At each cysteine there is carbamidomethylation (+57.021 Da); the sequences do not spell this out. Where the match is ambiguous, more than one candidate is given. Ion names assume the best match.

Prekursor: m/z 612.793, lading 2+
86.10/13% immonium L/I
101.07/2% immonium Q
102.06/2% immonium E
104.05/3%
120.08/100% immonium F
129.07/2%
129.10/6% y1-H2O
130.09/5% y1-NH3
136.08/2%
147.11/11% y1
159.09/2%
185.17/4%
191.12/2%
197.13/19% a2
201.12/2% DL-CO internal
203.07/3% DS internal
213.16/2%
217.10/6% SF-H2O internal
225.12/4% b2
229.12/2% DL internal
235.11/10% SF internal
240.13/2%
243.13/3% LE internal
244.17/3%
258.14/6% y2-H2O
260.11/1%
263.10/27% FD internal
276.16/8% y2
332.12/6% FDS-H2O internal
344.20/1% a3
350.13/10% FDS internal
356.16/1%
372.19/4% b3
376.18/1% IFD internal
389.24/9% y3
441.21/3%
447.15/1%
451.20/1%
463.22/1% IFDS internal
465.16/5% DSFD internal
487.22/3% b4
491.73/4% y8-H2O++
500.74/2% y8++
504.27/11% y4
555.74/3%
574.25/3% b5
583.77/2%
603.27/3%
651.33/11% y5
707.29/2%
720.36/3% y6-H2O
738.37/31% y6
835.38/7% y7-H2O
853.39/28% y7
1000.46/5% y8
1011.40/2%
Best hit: (-17.03)-QIFDSFDLEK (confidence 99%)
Chemical formula: C57H81N11O19; Bond coverage: 8 of 9; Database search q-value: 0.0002; Species: Psylliodes chrysocephalus; Residues whose order the peaks leave open: Q1-I2

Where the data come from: Sample source (organism): Psylliodes chrysocephalus. Sample conditions: material: whole body, adult females (pool of 4). Peptides were produced with trypsin as the protease. Peptides were fragmented with HCD and the spectra were recorded on Q Exactive.